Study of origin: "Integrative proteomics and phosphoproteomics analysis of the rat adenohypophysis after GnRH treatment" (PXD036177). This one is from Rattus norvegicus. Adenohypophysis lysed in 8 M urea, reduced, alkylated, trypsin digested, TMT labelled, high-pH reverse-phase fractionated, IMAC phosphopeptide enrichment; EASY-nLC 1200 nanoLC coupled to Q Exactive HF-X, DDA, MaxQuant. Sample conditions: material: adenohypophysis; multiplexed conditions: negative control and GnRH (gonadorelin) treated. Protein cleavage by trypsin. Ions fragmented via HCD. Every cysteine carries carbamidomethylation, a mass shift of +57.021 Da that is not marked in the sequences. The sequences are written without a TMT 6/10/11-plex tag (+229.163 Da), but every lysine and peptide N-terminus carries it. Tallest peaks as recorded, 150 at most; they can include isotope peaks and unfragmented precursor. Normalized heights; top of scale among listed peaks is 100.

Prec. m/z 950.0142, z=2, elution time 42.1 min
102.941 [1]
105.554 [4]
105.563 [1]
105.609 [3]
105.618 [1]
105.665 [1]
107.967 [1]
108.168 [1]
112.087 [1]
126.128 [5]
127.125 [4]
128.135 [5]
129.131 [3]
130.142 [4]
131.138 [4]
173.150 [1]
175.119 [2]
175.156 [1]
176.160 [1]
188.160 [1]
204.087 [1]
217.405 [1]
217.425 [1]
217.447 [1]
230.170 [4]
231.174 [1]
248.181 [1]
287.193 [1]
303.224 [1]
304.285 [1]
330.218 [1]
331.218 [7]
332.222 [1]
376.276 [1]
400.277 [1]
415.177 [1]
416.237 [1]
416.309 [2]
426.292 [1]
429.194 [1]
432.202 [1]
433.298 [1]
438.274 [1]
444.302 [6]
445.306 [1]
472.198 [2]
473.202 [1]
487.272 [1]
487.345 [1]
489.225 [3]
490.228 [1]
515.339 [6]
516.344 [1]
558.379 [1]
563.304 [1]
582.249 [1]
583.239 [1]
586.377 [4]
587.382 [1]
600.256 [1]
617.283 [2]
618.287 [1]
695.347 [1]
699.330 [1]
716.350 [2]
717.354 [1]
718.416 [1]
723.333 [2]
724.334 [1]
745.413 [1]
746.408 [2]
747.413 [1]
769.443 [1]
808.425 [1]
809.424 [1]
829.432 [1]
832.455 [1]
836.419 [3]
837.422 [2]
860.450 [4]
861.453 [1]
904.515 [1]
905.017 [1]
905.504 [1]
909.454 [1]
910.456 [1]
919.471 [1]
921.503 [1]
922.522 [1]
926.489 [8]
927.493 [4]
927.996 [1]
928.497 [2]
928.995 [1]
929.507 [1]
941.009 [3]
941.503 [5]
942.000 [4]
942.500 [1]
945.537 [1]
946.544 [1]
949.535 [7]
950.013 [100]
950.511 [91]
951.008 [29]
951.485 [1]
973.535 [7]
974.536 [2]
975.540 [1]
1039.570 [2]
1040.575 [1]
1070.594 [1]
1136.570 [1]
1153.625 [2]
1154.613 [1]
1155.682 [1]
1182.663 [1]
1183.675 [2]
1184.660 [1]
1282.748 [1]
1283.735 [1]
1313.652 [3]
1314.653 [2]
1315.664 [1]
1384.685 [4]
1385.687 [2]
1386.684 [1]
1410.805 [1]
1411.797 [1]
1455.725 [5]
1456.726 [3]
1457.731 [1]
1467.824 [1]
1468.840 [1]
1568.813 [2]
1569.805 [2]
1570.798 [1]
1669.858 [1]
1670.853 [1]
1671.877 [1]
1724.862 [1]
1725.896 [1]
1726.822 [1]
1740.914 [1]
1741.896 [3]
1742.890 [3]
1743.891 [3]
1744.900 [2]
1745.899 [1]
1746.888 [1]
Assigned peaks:
y1	175.119
y3	432.202
y4	489.225
y5	617.283
y6	716.350
y7	829.432
y8	926.489
y9	1039.570
y10	1153.625
y11	1313.652
y12	1384.685
y13	1455.725
y14	1568.813
b1	331.218
b2	444.302
b3	515.339
b4	586.377
b5	746.408
b6	860.450
b7	973.535
b8	1070.594
b9	1183.675
b10	1282.748
b11	1410.805
b12	1467.824
y3-NH3	415.177
y4-NH3	472.198
y5-NH3	600.256
y6-NH3	699.330
y8-NH3	909.454
b2-H2O	426.292
a1	303.224
a2	416.309
a3	487.345
a4	558.379
a5	718.416
a6	832.455
a7	945.537
a9	1155.682
p-H2O^2	941.009
p-NH3^2	941.503
p^2	950.013
internal NLPI	438.274
R-NH3 immonium	112.087
tag ion	230.170
tag reporter	126.128
tag reporter	127.125
tag reporter	128.135
tag reporter	129.131
tag reporter	130.142
tag reporter	131.138
tag ion+i	231.174
b1+i	332.222
b2+i	445.306
y4-NH3+i	473.202
y4+i	490.228
b3+i	516.344
b4+i	587.382
y5+i	618.287
y6+i	717.354
b5+i	747.413
b6+i	861.453
y8-NH3+i	910.456
y8+i	927.493
y8+2i	928.497
y8+3i	929.507
p-NH3^2+i	942.000
p-NH3^2+2i	942.500
a7+i	946.544
p^2+i	950.511
p^2+2i	951.008
b7+i	974.536
b7+2i	975.540
y9+i	1040.575
y11+i	1314.653
y11+2i	1315.664
y12+i	1385.687
y12+2i	1386.684
b11+i	1411.797
y13+i	1456.726
y13+2i	1457.731
b12+i	1468.840
y14+i	1569.805
y14+2i	1570.798
Potential peptides:
#1 TIAACNLPIVQGPCR 99%
Elemental formula: C78[13C]4H140N23[15N]O23S2 | Calculated monoisotopic mass: 1898.0069 Da | Error: +3.6 ppm | Share of listed intensity explained: 86% | Bond coverage: 13 of 14 | Protein's organism: Rattus norvegicus | Neutral mass: 1898.014 Da